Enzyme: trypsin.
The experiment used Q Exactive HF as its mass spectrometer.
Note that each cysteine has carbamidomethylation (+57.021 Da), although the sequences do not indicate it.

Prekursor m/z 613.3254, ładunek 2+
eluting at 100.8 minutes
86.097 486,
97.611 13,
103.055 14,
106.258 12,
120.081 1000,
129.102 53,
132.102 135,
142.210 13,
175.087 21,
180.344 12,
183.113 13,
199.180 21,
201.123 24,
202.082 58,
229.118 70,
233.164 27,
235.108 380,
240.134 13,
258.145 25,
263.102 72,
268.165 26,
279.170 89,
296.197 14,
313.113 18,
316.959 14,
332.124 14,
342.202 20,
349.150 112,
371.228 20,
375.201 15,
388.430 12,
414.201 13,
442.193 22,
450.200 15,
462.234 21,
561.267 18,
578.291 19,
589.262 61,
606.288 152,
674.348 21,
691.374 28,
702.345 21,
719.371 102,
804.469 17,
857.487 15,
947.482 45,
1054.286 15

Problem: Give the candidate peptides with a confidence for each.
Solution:
- KESNFLIDFL [99%]

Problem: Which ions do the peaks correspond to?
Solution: 86.097 is imm(L/I) | 120.081 is imm(F) | 132.102 is y1 | 201.123 is ID-CO internal | 202.082 is SN internal | 229.118 is ID internal | 235.108 is DF-CO internal | 240.134 is b2-H2O | 258.145 is b2 | 263.102 is DF internal | 279.170 is y2 | 342.202 is LID internal | 349.150 is SNF internal | 375.201 is NFL internal | 442.193 is b4-NH3 | 462.234 is SNFL internal | 578.291 is a5 | 589.262 is b5-NH3 | 606.288 is b5 | 691.374 is a6 | 702.345 is b6-NH3 | 719.371 is b6 | 947.482 is b8

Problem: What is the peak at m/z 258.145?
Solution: The peak at m/z 258.145 comes from b2, that is, the first 2 residues (KE), charge 1+.

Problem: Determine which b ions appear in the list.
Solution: b2, b5, b6 and b8.

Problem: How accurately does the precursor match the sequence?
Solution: That is an error of -2.3 ppm, since the calculated m/z is 613.3268.

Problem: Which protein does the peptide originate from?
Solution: ADP,ATP carrier protein 2 (PET9, P18239), residues 19 to 28.